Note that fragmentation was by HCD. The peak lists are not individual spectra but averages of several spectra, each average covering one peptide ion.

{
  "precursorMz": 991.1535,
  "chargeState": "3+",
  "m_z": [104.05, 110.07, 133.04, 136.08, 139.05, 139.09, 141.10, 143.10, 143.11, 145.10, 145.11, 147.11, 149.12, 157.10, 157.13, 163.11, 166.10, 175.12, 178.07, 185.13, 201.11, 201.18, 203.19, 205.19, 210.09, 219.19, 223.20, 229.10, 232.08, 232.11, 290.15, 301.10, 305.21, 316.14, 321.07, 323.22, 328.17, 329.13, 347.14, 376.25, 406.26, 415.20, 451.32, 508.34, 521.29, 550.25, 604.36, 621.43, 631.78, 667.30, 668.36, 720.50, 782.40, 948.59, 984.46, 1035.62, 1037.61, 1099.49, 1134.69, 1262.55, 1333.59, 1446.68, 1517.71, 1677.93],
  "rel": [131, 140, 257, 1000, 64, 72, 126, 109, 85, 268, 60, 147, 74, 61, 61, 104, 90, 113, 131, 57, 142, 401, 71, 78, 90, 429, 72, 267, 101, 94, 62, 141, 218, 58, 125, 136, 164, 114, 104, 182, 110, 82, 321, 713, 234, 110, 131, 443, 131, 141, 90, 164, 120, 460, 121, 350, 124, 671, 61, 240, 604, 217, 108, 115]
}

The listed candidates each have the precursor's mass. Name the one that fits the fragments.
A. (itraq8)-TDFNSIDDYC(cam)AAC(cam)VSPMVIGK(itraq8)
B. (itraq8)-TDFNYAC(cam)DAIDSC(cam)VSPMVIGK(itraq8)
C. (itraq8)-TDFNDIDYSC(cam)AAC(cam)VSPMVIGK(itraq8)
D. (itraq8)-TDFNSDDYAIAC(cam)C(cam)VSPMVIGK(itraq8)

Best fit: D

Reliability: 99%
Matched peaks:
Imm-M 104.05
Imm-C(cam) 133.04
Imm-Y 136.08
internal-AI-CO 157.13
internal-AI 185.13
internal-PM-CO 201.11
internal-PM 229.10
internal-AC(cam) 232.08
whole tag 305.21
internal-SPM 316.14
internal-C(cam)C(cam) 321.07
internal-PMV 328.17
internal-C(cam)VS-H2O 329.13
internal-C(cam)VS 347.14
b1 406.26
internal-VSPM 415.20
y1 451.32
y2 508.34
b2 521.29
y3 621.43
b3 668.36
y4 720.50
b4 782.40
y6 948.59
b6 984.46
y7 1035.62
b7 1099.49
y8 1134.69
b8 1262.55
b9 1333.59
b10 1446.68
b11 1517.71